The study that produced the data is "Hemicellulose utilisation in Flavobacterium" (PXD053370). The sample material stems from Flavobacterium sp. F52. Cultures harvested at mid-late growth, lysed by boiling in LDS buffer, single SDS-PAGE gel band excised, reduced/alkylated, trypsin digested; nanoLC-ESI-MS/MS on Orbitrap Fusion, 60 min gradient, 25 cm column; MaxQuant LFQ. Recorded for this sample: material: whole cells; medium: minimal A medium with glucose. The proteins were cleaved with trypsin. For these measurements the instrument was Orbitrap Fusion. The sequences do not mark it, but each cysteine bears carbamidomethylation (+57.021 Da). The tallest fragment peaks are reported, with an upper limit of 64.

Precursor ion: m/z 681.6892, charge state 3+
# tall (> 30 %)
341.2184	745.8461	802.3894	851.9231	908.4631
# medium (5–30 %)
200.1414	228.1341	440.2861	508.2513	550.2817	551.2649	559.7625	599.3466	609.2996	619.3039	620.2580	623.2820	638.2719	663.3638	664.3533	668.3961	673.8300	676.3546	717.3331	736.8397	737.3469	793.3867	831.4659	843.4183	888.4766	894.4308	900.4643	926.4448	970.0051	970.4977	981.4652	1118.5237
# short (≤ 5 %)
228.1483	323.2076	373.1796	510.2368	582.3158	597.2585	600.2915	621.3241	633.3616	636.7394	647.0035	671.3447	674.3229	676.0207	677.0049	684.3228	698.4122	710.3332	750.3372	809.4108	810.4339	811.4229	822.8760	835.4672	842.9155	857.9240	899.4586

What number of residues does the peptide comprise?
19 residues in total.

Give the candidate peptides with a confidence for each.
NILVIGSEVHSTGLDMTTR
Certainty: confident, 99%
Other contenders: -

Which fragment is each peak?
508.2513 -> y4; 623.2820 -> y5; 793.3867 -> y7; 894.4308 -> y8; 981.4652 -> y9; 1118.5237 -> y10; 559.7625 -> y10^2; 609.2996 -> y11^2; 717.3331 -> y13^2; 745.8461 -> y14^2; 802.3894 -> y15^2; 851.9231 -> y16^2; 908.4631 -> y17^2; 228.1341 -> b2; 341.2184 -> b3; 440.2861 -> b4; 600.2915 -> y11-H2O^2; 736.8397 -> y14-H2O^2; 842.9155 -> y16-H2O^2; 843.4183 -> y16-NH3^2; 899.4586 -> y17-H2O^2; 323.2076 -> b3-H2O; 200.1414 -> a2; 676.0207 -> parent-NH3^3; 676.3546 -> parent-NH3^3 iso1; 737.3469 -> y14-H2O^2 iso1